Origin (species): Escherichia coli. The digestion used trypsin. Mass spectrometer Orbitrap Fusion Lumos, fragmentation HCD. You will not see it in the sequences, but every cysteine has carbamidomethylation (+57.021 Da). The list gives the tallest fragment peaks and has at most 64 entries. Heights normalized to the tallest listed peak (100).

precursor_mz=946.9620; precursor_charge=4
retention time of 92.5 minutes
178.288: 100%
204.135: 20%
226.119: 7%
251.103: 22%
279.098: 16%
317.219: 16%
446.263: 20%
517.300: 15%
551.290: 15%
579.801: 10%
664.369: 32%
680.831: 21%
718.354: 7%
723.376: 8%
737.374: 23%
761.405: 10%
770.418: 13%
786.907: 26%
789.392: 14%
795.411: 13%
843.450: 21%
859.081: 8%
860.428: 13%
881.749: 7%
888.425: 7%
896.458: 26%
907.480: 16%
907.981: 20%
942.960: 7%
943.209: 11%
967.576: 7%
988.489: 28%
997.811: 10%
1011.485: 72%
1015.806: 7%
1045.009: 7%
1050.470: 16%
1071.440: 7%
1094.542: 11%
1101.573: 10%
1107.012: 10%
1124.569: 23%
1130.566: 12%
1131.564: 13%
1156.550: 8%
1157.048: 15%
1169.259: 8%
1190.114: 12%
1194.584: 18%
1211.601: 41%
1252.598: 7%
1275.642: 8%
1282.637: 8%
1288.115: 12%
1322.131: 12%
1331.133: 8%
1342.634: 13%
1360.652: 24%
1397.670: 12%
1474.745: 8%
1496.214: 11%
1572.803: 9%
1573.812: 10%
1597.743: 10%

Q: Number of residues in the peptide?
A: It contains 35 residues.

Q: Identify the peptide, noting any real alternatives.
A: GRVEEFAAQLGSDIVLQCDVAEDASIDTMFAELGK [confident]

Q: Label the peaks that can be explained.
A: 204.135 is y2, 317.219 is y3, 446.263 is y4, 517.300 is y5, 664.369 is y6, 795.411 is y7, 896.458 is y8, 1011.485 is y9, 1124.569 is y10, 1211.601 is y11, 1282.637 is y12, 1397.670 is y13, 1597.743 is y15, 1050.470 is y19^2, 1107.012 is y20^2, 1156.550 is y21^2, 1342.634 is y25^2, 718.354 is b6, 789.392 is b7, 860.428 is b8, 988.489 is b9, 1101.573 is b10, 551.290 is b10^2, 579.801 is b11^2, 1360.652 is b13, 680.831 is b13^2, 737.374 is b14^2, 1572.803 is b15, 786.907 is b15^2, 843.450 is b16^2, 907.480 is b17^2, 1045.009 is b19^2, 1094.542 is b20^2, 1194.584 is b22^2, 1331.133 is b25^2, 1322.131 is b25-18^2, 907.981 is b17^2 iso1, 1157.048 is y21^2 iso1, 1573.812 is b15 iso1

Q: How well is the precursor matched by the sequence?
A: Calculated m/z: 946.9566; error: +5.7 ppm.

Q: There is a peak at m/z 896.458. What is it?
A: m/z 896.458 represents y8, namely the last 8 residues (TMFAELGK), charge 1+.

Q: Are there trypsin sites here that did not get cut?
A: After R2; 1 in total.